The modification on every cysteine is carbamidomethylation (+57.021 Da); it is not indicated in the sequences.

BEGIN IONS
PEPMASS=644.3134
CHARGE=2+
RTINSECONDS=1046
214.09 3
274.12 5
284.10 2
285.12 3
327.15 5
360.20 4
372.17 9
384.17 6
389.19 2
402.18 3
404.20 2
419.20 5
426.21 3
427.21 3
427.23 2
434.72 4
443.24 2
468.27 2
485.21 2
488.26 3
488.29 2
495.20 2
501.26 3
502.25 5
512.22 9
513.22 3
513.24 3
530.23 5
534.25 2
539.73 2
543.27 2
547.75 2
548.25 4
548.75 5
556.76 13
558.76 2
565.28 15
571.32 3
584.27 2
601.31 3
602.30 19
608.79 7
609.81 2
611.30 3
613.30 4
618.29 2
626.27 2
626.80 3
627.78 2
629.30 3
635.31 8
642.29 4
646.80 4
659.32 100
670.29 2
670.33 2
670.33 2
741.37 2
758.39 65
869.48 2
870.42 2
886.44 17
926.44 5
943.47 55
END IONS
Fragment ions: y3 +NAR at 360.20; y4 +Q at 488.26; y5 +N at 602.30; y6 +G at 659.32; y7 +V at 758.39; y8 +Q at 886.44; y9 +G at 943.47; y10 2+ +W at 565.28; y11 2+ +S at 608.79; b4 at 402.18; b5 +Q at 530.23; b6 +V at 629.30; y6-NH3 at 642.29; y7-NH3 at 741.37; y9-NH3 at 926.44; y10-NH3 2+ at 556.76; b3-H2O at 327.15; b5-H2O at 512.22; a6 at 601.31; precursor-H2O 2+ at 635.31; internal SW at 274.12; internal WGQ at 372.17
Rank 1: ASWGQVGNQNAR
Confidence: confident
Modified residues: none | Calculated mass: 1286.6116 Da | Cleavages seen: 9 of 11 | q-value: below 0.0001 | Neutral mass: 1286.612 Da

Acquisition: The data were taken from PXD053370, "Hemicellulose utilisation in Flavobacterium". The sample comes from Flavobacterium sp. F52. Sample conditions: strain: DSM2064 (UW101); material: whole cells; medium: minimal A medium with xyloglucan. The peptides come from proteins digested with trypsin. The instrument used was Orbitrap Fusion.